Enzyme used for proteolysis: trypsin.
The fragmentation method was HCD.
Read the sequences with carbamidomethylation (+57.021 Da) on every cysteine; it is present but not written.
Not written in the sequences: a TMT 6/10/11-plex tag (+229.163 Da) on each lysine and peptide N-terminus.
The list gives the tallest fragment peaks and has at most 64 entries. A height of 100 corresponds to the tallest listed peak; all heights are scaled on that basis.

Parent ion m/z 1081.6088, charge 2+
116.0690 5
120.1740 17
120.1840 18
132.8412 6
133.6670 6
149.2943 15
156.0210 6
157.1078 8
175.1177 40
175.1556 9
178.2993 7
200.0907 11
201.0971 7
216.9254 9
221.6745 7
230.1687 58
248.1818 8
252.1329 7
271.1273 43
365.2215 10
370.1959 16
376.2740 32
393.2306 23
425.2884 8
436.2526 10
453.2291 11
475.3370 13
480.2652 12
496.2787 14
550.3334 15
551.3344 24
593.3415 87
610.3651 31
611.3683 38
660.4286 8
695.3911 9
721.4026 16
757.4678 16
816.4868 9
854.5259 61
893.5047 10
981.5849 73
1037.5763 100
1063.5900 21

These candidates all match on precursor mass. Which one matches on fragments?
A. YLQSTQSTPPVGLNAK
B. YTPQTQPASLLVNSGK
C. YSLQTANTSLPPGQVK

Option C.

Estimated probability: 90%
Matched peaks: {"593.3415": "b3", "854.5259": "y6", "230.1687": "whole tag", "376.2740": "y1", "393.2306": "b1", "721.4026": "b4", "757.4678": "y5", "475.3370": "y2", "480.2652": "b2", "893.5047": "b6", "660.4286": "y4", "252.1329": "PPG internal"}